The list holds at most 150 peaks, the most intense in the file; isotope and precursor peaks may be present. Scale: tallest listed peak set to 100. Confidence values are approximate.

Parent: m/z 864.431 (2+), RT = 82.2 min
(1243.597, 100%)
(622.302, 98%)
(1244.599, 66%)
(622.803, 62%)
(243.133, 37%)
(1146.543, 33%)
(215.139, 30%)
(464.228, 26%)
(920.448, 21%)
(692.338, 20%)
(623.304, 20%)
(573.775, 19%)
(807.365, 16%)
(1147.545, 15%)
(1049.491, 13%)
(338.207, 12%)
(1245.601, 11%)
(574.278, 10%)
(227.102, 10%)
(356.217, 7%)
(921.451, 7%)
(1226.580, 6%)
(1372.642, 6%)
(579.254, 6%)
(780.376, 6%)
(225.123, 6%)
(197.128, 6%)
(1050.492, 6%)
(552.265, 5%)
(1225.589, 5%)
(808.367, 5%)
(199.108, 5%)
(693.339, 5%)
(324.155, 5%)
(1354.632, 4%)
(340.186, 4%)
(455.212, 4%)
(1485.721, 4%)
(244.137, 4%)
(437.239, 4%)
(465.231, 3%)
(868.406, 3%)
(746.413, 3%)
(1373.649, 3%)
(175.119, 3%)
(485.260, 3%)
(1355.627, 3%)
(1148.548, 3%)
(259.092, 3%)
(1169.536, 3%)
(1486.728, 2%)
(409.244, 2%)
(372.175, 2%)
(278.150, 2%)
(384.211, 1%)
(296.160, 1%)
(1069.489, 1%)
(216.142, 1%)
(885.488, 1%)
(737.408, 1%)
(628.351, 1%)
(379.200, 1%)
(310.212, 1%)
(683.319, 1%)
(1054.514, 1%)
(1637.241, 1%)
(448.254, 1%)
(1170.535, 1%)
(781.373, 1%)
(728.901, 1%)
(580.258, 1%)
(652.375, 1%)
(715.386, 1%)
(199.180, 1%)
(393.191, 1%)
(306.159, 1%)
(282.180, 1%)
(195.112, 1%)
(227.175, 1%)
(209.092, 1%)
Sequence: EILEPPEIDLDASMR [secure, 99%]
PTMs: none
Formula: C74H122N18O27S
Calculated mass: 1726.8448 Da
Bond coverage: 13 of 14
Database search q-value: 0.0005
From protein: Titin (Ttn, A2ASS6)
Protein positions: 20388-20402
Organism: Mus musculus
Precursor neutral mass: 1726.847 Da
Marked peaks: y_1 +R at 175.119, y_2 +M at 306.159, y_3 +S at 393.191, y_4 +A at 464.228, y_5 +D at 579.254, y_6 +L at 692.338, y_7 +D at 807.365, y_8 +I at 920.448, y_9 +E at 1049.491, y_10 +P at 1146.543, y_10 2+ at 573.775, y_11 +P at 1243.597, y_11 2+ at 622.302, y_12 +E at 1372.642, y_13 +L at 1485.721, b_2 +EI at 243.133, b_3 +L at 356.217, b_4 +E at 485.260, y_11-H2O at 1225.589, y_11-NH3 at 1226.580, y_12-H2O at 1354.632, b_2-H2O at 225.123, b_3-H2O at 338.207, a_2 at 215.139, internal PP at 195.112, internal EP-CO at 199.108, internal IL-CO at 199.180, internal EP-H2O at 209.092, internal EP at 227.102, internal IL at 227.175, internal EPP at 324.155, internal LEP at 340.186, internal LEPP at 437.239, internal PEID at 455.212, internal PPEID at 552.265, internal PEIDLD at 683.319, a_2 M+1 at 216.142, b_2 M+1 at 244.137, y_4 M+1 at 465.231, y_10 2+ M+1 at 574.278, y_5 M+1 at 580.258, y_11 2+ M+1 at 622.803, y_11 2+ M+2 at 623.304, y_6 M+1 at 693.339, y_7 M+1 at 808.367, y_8 M+1 at 921.451, y_9 M+1 at 1050.492, y_10 M+1 at 1147.545, y_10 M+2 at 1148.548, y_11 M+1 at 1244.599, y_11 M+2 at 1245.601, y_12-H2O M+1 at 1355.627, y_12 M+1 at 1373.649, y_13 M+1 at 1486.728

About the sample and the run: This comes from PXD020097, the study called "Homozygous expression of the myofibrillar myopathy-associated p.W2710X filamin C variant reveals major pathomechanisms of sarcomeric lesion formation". The sample comes from Mus musculus. Digestion enzyme: trypsin. Source instrument: Q Exactive.